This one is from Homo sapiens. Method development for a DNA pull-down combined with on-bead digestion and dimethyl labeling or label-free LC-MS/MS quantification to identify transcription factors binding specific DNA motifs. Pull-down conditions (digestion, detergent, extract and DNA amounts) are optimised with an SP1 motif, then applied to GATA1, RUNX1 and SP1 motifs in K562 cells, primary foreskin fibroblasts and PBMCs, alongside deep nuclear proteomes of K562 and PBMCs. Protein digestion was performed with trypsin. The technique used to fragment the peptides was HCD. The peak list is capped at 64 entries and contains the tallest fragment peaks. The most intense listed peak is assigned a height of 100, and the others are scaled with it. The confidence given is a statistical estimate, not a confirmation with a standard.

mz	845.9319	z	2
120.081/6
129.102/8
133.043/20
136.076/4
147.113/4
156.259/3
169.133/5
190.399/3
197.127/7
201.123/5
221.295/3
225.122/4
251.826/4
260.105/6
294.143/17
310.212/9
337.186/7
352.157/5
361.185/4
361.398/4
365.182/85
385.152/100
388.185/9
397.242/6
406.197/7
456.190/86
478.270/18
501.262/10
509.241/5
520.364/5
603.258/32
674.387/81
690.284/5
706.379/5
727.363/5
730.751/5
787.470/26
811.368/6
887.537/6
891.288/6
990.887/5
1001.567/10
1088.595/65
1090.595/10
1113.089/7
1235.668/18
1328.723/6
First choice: [-17.0265]-QIC[+57.0215]AFSDVLPVLSMK (very strong)
PTMs: cyclisation to pyroglutamate on the N-terminus and carbamidomethylation on C3 | Chemical formula: C76H123N17O22S2 | Calculated monoisotopic mass: 1689.8470 Da | Mass error: +1.3 ppm | Matched intensity: 79% | Protein match: Protein AAR2 homolog (AAR2, Q9Y312) | Residues: 154-168 | Species: Homo sapiens | Precursor neutral mass: 1689.849 Da
Ion assignments:
120.081  imm. F
129.102  y1-H2O
133.043  imm. C(cam)
147.113  y1
197.127  a2
201.123  internal LS
225.122  b2
310.212  internal VLP
365.182  y3
385.152  b3
397.242  internal PVLS
456.190  b4
478.270  y4
603.258  b5
674.387  y6
690.284  b6
787.470  y7
1001.567  y9
1088.595  y10
1235.668  y11